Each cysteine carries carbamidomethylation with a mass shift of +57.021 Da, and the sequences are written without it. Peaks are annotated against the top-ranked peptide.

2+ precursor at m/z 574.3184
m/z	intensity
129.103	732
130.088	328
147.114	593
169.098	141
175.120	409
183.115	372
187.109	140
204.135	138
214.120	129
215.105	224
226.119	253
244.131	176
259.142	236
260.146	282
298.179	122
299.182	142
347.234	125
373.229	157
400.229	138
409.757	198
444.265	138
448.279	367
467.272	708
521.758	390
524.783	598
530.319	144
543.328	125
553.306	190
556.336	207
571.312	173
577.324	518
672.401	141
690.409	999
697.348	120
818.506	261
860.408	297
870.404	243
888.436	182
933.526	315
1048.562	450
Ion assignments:
| m/z | ion |
|---|---|
| 129.103 | y1-H2O |
| 130.088 | y1-NH3 |
| 147.114 | y1 |
| 187.109 | a2 |
| 215.105 | b2 |
| 244.131 | DK internal |
| 347.234 | y3 |
| 409.757 | y7++ |
| 448.279 | y4 |
| 467.272 | y8++ |
| 524.783 | y9++ |
| 553.306 | b5-H2O |
| 571.312 | b5 |
| 577.324 | y5 |
| 672.401 | y6-H2O |
| 690.409 | y6 |
| 818.506 | y7 |
| 888.436 | b8 |
| 933.526 | y8 |
| 1048.562 | y9 |
Proposed peptide: VDDKLETSIK - near certain
Mods: none; Theoretical neutral mass: 1146.6132 Da; Error: +7.9 ppm; Explained intensity: 64%; Bond coverage: 9 of 9; Measured neutral mass: 1146.622 Da

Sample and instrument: Digestion of the proteins employed trypsin. For these measurements the instrument was Orbitrap Fusion Lumos and fragmentation was done by HCD.